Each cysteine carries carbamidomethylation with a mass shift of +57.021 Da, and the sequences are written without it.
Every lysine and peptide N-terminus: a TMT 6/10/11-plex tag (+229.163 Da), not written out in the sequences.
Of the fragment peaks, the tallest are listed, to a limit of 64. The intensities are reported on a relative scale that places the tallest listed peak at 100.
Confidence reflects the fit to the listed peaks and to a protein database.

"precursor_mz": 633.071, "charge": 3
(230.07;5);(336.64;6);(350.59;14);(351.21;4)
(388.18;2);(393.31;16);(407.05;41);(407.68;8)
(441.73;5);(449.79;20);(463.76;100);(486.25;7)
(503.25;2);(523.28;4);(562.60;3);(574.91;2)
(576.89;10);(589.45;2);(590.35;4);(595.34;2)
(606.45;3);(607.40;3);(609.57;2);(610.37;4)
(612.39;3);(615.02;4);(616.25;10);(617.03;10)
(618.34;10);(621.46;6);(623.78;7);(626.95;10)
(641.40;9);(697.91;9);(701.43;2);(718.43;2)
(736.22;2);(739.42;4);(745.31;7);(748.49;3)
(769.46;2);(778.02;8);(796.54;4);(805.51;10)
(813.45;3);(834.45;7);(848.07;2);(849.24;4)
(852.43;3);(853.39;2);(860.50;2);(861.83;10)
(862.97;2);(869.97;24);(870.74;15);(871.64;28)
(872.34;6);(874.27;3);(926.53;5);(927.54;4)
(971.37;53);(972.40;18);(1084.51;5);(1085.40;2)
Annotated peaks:
503.25,y4
616.25,y5
745.31,y6
874.27,y7
971.37,y8
1084.51,y9
778.02,y11++
350.59,b2++
813.45,b3
407.05,b3++
926.53,b4
463.76,b4++
576.89,b6++
641.40,b7++
697.91,b8++
748.49,b9++
805.51,b10++
861.83,b11++
626.95,precursor-H2O+++
927.54,b4 isotope
972.40,y8 isotope
1085.40,y9 isotope
Interpretation: LKILPEEITNLR
Conf.: very strong
Competing matches: none close
Modifications: only the fixed ones
Matched intensity: 57%
Backbone bonds with an ion: 11 of 11
From protein: Leucine-rich repeat-containing protein 40 (LRRC40, Q9H9A6)
Residues: 140-151
Precursor neutral mass: 1896.191 Da
Residues the ladder does not order: none

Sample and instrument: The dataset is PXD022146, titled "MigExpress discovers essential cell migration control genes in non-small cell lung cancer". The specimen is from Homo sapiens. Experimental condition: material: cultured cells (cell lysate); medium: RPMI with 10% FBS. Peptides were produced with trypsin as the protease. Recorded with CID fragmentation (instrument: Orbitrap Fusion Lumos). Fragment tolerance: 0.5 m/z.